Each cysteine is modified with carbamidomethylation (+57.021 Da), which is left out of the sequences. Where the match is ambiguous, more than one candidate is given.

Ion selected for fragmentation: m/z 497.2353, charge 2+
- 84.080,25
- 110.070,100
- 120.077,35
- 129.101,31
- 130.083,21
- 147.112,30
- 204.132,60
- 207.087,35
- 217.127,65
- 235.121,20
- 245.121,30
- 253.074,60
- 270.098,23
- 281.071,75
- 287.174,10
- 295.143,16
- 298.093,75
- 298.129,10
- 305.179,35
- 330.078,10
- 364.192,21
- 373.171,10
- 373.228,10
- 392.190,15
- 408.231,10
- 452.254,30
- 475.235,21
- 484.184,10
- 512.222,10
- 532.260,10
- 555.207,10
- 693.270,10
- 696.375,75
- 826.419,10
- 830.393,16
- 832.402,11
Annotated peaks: Imm-K-NH3 (84.080) | Imm-H (110.070) | y1-H2O (129.101) | y1-NH3 (130.083) | y1 (147.112) | y2 (204.132) | a2 (270.098) | y3-H2O (287.174) | internal-FF (295.143) | b2 (298.093) | y3 (305.179) | y4 (452.254) | y6 (696.375)
Candidates, best first:
* CHPFFTGK (99%)
Formula: C46H64N12O11S
Calculated monoisotopic mass: 992.4538 Da
Precursor mass error: +2.2 ppm
Intensity explained: 51%
Protein match: Large ribosomal subunit protein bL31 (rpmE, A6TGC6)
Residues: 40-47
Measured neutral mass: 992.456 Da

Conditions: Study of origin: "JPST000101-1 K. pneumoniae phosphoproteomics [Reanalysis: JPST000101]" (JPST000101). The sample material stems from Klebsiella pneumoniae. Conditions of this sample: extract: phosphopeptide enrichment. Digestion enzyme: trypsin. The experiment used TripleTOF 5600 as its mass spectrometer.